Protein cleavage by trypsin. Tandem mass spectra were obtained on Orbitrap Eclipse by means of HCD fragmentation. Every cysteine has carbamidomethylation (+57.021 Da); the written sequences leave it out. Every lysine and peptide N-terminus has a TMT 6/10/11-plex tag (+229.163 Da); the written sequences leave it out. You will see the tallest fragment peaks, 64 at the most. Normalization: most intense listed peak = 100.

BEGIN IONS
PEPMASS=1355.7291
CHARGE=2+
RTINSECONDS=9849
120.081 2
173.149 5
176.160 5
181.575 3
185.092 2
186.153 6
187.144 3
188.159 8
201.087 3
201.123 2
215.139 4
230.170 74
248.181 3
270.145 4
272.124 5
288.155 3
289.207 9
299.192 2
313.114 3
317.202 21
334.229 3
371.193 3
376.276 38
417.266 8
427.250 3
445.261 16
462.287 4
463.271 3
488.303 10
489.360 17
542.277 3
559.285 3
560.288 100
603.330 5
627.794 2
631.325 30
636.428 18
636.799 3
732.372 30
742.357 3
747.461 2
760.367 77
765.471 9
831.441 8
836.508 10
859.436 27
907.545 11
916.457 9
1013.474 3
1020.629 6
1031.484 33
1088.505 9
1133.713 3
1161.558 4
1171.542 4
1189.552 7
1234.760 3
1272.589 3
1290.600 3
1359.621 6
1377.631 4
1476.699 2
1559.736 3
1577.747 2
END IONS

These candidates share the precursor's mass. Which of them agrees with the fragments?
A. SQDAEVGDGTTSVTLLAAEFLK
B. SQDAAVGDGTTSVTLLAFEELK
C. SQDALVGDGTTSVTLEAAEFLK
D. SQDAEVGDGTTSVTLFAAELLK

SQDAEVGDGTTSVTLLAAEFLK (A). Looking at matched b and y ions, we get 23 for A, 6 for B, 10 for C and 19 for D.

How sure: high
Interpreted peaks:
mz,ion
376.276,y(1)
489.360,y(2)
636.428,y(3)
765.471,y(4)
836.508,y(5)
907.545,y(6)
1020.629,y(7)
1133.713,y(8)
1234.760,y(9)
317.202,b(1)
445.261,b(2)
560.288,b(3)
631.325,b(4)
760.367,b(5)
859.436,b(6)
916.457,b(7)
1031.484,b(8)
1088.505,b(9)
1189.552,b(10)
1290.600,b(11)
1377.631,b(12)
1476.699,b(13)
1577.747,b(14)
747.461,y(4)-H2O
427.250,b(2)-H2O
542.277,b(3)-H2O
742.357,b(5)-H2O
1013.474,b(8)-H2O
1171.542,b(10)-H2O
1272.589,b(11)-H2O
1359.621,b(12)-H2O
1559.736,b(14)-H2O
289.207,a(1)
417.266,a(2)
603.330,a(4)
732.372,a(5)
831.441,a(6)
1161.558,a(10)
187.144,int. TL-CO
201.087,int. AE
201.123,int. VT
215.139,int. TL
270.145,int. TSV-H2O
272.124,int. VGD
288.155,int. TSV
120.081,immonium F
230.170,tag ion